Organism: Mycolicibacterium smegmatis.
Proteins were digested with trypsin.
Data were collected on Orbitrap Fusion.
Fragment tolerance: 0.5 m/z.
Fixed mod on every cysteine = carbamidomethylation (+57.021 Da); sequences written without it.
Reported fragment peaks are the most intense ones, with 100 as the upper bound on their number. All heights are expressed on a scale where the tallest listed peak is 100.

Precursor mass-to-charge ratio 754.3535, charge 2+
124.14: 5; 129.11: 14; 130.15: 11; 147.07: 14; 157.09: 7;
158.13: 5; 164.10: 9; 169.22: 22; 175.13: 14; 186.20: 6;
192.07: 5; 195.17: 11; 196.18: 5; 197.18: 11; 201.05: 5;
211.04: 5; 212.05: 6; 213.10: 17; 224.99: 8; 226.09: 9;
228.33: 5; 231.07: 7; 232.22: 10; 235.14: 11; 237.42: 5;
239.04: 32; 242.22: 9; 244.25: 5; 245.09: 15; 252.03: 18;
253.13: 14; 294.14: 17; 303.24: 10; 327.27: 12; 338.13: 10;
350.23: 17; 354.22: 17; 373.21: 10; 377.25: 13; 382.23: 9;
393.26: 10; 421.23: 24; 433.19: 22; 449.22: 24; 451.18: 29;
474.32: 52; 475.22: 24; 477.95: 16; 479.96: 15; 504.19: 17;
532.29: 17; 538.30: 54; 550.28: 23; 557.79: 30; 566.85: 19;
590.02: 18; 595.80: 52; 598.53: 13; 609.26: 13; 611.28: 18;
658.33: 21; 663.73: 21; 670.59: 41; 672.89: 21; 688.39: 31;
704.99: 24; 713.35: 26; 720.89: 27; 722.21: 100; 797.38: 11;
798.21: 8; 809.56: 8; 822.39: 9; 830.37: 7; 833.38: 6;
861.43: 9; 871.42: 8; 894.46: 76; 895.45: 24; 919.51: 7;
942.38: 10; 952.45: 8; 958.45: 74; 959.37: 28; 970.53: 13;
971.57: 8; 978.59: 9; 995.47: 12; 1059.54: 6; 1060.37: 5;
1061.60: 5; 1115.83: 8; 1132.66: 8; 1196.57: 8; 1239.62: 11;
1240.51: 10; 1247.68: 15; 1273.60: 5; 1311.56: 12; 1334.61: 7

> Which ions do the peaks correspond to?
147.07 [y1+ +K]; 538.30 [y4+ +PM(+15.99)F]; 861.43 [y7+ +GEH]; 958.45 [y8+ +P]; 479.96 [y8++]; 1059.54 [y9+ +T]; 1196.57 [y10+ +H]; 1311.56 [y11+ +D]; 704.99 [y12++ +P]; 197.18 [b2+ +VP]; 449.22 [b4+ +DH]; 550.28 [b5+ +T]; 833.38 [b8+ +PGE]; 970.53 [b9+ +H]; 129.11 [y1-H2O+]; 658.33 [y5-NH3+]; 532.29 [b5-H2O+]; 952.45 [b9-H2O+]; 169.22 [a2+]; 421.23 [a4+]; 294.14 [y2+ or b3-H2O+]; 959.37 [y8+ 13C]; 971.57 [b9+ 13C]; 1060.37 [y9+ 13C]

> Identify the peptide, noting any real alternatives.
- VPDHTPGEHPM(+15.99)FK 99%

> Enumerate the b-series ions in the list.
b2, b4, b5, b8 and b9.

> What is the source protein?
Ribonuclease E (rne, A0R152), residues 854 to 866.

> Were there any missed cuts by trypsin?
Missed cleavages: none.